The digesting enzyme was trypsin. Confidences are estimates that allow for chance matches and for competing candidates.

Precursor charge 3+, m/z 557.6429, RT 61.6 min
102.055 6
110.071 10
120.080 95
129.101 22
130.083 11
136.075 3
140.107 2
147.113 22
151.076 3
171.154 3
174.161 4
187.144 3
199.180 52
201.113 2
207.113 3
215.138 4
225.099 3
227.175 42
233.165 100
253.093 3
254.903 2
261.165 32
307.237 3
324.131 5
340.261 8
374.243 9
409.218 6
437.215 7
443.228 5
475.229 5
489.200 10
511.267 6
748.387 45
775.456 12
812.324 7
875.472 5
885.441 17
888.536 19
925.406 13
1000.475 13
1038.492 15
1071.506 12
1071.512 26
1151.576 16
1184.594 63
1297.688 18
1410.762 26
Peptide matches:
  FILLLADHPDFELK (prob. 99%)
Formula: C81H123N17O21
Mass error: -0.6 ppm
Explained intensity: 76%
Backbone bonds with an ion: 8 of 13
Observed mass: 1669.907 Da
Ion assignments:
- 102.055: imm E
- 110.071: imm H
- 120.080: imm F
- 129.101: y1-H2O
- 147.113: y1
- 199.180: internal-IL-CO
- 225.099: internal-DH-CO
- 227.175: internal-IL
- 233.165: a2
- 253.093: internal-DH
- 324.131: internal-ADH
- 340.261: internal-ILL
- 374.243: b3
- 437.215: internal-LADH
- 443.228: y7^2+
- 489.200: internal-PDFE
- 748.387: y6
- 885.441: y7
- 1000.475: y8
- 1071.512: y9
- 1184.594: y10
- 1297.688: y11
- 1410.762: y12